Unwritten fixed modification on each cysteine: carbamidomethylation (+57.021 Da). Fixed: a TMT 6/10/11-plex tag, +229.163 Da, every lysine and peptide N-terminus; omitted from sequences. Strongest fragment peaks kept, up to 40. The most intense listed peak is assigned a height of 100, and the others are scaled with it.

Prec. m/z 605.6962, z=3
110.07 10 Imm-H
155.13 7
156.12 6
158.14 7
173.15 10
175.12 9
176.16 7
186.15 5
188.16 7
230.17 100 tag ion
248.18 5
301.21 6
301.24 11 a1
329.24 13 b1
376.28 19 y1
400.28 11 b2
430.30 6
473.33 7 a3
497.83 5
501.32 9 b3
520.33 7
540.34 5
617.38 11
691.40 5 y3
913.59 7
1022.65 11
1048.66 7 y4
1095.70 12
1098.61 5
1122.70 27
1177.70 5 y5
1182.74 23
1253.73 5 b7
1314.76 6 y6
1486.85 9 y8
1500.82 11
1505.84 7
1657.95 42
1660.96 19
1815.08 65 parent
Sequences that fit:
  VATHEKEWK - very high
PTMs: only the fixed ones; Chemical formula: C75[13C]12H138N17[15N]3O21; Matched intensity: 51%; Organism: Homo sapiens; Measured neutral mass: 1814.067 Da

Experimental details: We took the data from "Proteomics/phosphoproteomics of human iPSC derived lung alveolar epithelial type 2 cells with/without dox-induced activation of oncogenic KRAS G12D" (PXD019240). The sample under study is from Homo sapiens. The sample: strain: iPSC line with NKX2-1 GFP and SFTPC tdTomato reporters; material: iPSC-derived alveolar epithelial type 2 cells; genotype: doxycycline-inducible KRAS G12D in AAVS1; extract: whole proteome; tmt mix: doxycycline vs vehicle. Proteins were digested with trypsin. Instrument used: Q Exactive HF-X. The software merged each recognised isotope cluster into one peak at charge 1.